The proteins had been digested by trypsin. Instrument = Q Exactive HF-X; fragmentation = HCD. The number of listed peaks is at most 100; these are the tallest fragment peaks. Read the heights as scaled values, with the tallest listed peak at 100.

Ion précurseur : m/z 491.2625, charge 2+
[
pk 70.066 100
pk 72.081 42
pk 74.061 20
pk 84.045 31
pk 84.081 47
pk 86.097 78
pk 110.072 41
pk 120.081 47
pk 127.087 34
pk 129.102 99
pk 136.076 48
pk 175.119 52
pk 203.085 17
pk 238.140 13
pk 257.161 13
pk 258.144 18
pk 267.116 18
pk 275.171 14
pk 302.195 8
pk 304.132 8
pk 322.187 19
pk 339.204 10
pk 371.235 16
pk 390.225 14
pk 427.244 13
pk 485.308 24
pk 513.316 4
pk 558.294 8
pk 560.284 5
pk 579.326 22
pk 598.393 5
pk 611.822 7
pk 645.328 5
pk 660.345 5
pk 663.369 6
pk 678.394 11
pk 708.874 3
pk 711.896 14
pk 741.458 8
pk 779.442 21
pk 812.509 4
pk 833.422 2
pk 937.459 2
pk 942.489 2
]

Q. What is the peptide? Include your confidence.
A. AMTVKEFR
Conf.: 0.99

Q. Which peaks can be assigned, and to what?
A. y1 at 175.119; y2 at 322.187; y4 at 579.326; y5 at 678.394; y6 at 779.442; y6^2 at 390.225; b2 at 203.085; b3 at 304.132; b6 at 660.345; Imm-V at 72.081; Imm-T at 74.061; Imm-E-18 at 84.045; Imm-K-17 at 84.081; Imm-F at 120.081